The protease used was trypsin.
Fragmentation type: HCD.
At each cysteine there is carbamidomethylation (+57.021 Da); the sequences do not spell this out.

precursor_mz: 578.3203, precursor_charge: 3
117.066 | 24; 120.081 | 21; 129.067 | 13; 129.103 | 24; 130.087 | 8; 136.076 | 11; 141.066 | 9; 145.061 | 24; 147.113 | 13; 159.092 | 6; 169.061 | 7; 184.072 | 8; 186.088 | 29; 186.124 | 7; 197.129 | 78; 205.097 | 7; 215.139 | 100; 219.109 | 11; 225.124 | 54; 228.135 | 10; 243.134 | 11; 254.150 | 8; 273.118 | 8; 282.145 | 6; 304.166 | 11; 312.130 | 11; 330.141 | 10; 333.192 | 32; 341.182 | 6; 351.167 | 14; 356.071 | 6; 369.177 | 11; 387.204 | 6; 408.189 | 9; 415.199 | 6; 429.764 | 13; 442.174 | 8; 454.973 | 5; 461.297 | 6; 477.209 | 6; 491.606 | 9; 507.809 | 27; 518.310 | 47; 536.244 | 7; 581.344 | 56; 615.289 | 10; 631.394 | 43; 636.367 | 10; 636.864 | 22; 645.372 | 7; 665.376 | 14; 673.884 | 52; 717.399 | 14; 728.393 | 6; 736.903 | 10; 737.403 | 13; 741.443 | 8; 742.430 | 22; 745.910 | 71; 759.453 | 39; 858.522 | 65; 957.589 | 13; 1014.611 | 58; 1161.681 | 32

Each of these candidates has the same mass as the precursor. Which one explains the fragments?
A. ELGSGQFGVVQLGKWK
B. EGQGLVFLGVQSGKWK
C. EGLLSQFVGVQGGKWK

The answer is A.

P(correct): 99%
Peak labels: int. GS-CO = 117.066 | Imm-F = 120.081 | y1-H2O = 129.103 | y1-NH3 = 130.087 | int. GS = 145.061 | y1 = 147.113 | Imm-W = 159.092 | int. GQ = 186.088 | int. GK = 186.124 | int. FG = 205.097 | a2 = 215.139 | b2-H2O = 225.124 | int. VQ = 228.135 | b2 = 243.134 | int. SGQ = 273.118 | b3-H2O = 282.145 | int. FGV = 304.166 | int. GSGQ = 330.141 | y2 = 333.192 | b4-H2O = 369.177 | y7^2+ = 429.764 | y9^2+ = 507.809 | y4 = 518.310 | y10^2+ = 581.344 | y5 = 631.394 | y11-NH3^2+ = 636.864 | y11^2+ = 645.372 | y12-NH3^2+ = 665.376 | y12^2+ = 673.884 | y13^2+ = 717.399 | y14-H2O^2+ = 736.903 | y14-NH3^2+ = 737.403 | y6-NH3 = 742.430 | y14^2+ = 745.910 | y6 = 759.453 | y7 = 858.522 | y8 = 957.589 | y9 = 1014.611 | y10 = 1161.681